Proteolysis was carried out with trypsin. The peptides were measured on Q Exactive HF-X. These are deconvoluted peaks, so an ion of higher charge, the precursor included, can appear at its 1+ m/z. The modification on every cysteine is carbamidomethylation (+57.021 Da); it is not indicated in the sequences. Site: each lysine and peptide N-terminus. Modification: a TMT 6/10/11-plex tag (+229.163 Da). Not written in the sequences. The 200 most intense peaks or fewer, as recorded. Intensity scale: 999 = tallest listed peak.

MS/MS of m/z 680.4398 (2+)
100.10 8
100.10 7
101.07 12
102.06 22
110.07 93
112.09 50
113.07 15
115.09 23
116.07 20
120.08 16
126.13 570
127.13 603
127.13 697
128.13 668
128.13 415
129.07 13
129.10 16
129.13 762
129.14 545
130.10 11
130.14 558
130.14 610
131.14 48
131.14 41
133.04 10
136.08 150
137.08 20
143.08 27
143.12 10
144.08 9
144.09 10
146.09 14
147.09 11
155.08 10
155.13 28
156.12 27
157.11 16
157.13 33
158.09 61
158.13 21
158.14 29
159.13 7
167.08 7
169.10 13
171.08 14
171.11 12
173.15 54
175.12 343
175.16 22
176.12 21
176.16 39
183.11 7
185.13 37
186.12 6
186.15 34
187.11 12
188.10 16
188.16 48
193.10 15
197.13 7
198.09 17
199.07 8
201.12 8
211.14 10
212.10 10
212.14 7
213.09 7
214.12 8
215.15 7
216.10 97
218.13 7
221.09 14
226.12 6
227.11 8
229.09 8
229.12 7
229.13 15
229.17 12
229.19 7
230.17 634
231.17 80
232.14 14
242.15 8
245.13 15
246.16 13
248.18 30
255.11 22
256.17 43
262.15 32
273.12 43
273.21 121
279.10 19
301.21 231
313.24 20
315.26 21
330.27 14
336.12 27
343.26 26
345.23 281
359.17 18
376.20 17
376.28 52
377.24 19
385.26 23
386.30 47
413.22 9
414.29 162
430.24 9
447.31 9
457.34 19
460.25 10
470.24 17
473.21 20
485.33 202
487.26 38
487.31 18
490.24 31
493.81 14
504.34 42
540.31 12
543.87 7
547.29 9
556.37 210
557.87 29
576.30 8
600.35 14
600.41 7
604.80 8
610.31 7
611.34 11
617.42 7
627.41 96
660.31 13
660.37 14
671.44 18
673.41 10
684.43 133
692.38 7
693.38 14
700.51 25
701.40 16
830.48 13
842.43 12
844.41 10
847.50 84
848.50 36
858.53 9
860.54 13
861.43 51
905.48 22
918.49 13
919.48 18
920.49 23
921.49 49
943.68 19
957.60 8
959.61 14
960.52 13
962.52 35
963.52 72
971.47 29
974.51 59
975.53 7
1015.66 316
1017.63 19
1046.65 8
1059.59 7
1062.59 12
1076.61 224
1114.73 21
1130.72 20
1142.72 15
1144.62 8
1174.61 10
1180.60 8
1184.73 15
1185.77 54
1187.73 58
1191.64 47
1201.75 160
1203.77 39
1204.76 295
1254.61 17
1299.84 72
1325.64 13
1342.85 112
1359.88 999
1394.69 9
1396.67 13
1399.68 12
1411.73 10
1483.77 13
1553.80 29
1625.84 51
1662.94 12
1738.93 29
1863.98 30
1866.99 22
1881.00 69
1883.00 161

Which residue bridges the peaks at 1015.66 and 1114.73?
Gap 99.07: valine (V), residue mass 99.07.

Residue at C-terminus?
Arginine, i.e. R.

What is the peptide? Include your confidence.
LKLSDVAR [0.95]

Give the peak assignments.
y1 (175.12), y2 (246.16), y3 (345.23), y4 (460.25), y5 (547.29), y6 (660.37), y7 (1017.63), b1 (343.26), b2 (700.51), b5 (1015.66), b6 (1114.73), b6++ (557.87), b7 (1185.77), y1-H2O (157.11), y1-NH3 (158.09), y2-NH3 (229.13), a1 (315.26), p-H2O++ (671.44), p (1359.88), imm. R-NH3 (112.09), tag ion (230.17), tag reporter (126.13), tag reporter (127.13), tag reporter (127.13), tag reporter (128.13), tag reporter (128.13), tag reporter (129.13), tag reporter (129.14), tag reporter (130.14), tag reporter (130.14), tag reporter (131.14), tag reporter (131.14), y1 isotope (176.12), tag ion isotope (231.17)